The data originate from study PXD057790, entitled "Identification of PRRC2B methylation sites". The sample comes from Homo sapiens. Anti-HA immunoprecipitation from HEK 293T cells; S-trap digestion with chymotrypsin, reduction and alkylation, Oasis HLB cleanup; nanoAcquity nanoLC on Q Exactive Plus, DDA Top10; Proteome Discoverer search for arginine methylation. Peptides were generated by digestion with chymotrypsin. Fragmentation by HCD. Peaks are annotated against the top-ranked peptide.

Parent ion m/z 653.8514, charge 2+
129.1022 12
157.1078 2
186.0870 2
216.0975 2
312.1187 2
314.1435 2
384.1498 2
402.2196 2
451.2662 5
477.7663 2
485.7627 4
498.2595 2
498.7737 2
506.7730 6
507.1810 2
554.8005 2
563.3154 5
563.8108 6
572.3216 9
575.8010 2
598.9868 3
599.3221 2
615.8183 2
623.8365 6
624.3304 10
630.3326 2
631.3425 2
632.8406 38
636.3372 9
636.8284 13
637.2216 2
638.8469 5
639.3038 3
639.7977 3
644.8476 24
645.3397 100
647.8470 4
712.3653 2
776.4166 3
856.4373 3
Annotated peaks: 451.2662: y3 +RLY; 575.8010: y9(2+); 856.4373: b7; 506.7730: b8(2+) +R; 563.3154: b9(2+) +L; 498.2595: b8-17(2+); 554.8005: b9-17(2+); 644.8476: prec-18(2+); 645.3397: prec-17(2+)
Candidates:
- RNNSRVERLY - 90%
Formula: C54H91N21O17; Theoretical neutral mass: 1305.6902 Da; Mass error: -1.5 ppm; Share of listed intensity explained: 49%; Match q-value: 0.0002; Source protein: Eukaryotic translation initiation factor 3 subunit A (EIF3A, Q14152); Position in protein: 165-174; Taxon: Homo sapiens; Precursor neutral mass: 1305.688 Da; Order not shown by the fragments: N2-E7